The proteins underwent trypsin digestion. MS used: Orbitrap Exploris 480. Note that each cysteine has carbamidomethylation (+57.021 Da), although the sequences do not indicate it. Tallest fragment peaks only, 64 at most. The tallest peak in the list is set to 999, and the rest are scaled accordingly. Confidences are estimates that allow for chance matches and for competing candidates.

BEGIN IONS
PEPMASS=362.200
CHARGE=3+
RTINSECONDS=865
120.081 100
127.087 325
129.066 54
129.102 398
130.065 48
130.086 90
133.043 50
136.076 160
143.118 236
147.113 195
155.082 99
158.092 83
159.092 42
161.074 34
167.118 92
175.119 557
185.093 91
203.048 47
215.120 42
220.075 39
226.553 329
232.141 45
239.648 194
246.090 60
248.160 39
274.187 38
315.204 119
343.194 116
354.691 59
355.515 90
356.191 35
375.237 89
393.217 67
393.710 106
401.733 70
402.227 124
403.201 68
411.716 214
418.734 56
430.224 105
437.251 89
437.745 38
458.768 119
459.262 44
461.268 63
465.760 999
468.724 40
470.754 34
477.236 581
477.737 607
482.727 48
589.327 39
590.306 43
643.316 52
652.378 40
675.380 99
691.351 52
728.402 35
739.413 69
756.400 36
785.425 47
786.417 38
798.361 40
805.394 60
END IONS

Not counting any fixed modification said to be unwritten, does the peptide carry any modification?
No reportable modification.

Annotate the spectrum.
* 175.119 = y1
* 589.327 = y5
* 401.733 = y7^2
* 437.251 = y8^2
* 465.760 = y9^2
* 343.194 = y10^3
* 155.082 = b2
* 158.092 = y1-NH3
* 728.402 = y6-NH3
* 785.425 = y7-NH3
* 393.217 = y7-NH3^2
* 127.087 = a2
* 356.191 = parent-H2O^3

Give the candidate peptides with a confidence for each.
GPGAGRETAIR
Match probability: 99%
Close rivals: none